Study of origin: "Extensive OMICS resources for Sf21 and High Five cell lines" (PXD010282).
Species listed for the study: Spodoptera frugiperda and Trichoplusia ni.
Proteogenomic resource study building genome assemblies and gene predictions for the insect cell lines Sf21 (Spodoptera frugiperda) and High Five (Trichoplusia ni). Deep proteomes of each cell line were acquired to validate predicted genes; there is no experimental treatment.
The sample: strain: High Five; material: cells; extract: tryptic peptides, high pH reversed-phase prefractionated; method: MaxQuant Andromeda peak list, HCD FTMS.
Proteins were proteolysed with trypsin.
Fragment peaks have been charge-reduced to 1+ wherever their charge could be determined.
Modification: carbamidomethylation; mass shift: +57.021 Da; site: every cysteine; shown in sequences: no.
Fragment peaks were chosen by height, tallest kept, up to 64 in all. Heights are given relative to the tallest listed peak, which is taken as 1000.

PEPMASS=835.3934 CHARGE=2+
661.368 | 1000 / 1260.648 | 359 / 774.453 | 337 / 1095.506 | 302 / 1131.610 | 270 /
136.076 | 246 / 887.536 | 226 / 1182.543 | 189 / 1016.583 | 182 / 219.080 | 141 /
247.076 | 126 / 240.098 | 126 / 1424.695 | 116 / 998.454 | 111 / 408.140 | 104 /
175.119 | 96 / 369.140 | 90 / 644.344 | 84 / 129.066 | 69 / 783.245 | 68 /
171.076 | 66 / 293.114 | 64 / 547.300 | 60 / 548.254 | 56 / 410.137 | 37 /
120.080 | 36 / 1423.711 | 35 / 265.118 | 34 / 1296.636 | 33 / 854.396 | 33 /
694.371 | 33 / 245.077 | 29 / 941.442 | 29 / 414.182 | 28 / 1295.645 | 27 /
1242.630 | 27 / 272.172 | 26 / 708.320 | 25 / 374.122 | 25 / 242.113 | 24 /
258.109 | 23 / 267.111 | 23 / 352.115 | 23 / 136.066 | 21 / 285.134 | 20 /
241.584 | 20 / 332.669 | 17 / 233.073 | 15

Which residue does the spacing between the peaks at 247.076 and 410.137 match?
They sit 163.061 apart, and that matches tyrosine (Y) (residue mass 163.063).

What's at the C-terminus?
Arginine [R].

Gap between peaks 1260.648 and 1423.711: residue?
Between the peaks lies a gap of 163.063, matching tyrosine (Y), for which the residue mass is 163.063.

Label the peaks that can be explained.
175.119 y1 +R
661.368 y5
774.453 y6 +I
887.536 y7 +L
1016.583 y8 +E
1131.610 y9 +D
1260.648 y10 +E
1423.711 y11 +Y
247.076 b2 +DM
410.137 b3 +Y
783.245 b6 +EDE
644.344 y5-NH3
1242.630 y10-H2O
219.080 a2
245.077 int(ED)
265.118 int(YE-CO)
293.114 int(YE)
374.122 int(EDE)
408.140 int(YED)
120.080 imm. F
136.076 imm. Y

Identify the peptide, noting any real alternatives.
1. DMYEDELIPLFER: high

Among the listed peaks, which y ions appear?
y1, y5, y6, y7, y8, y9, y10 and y11.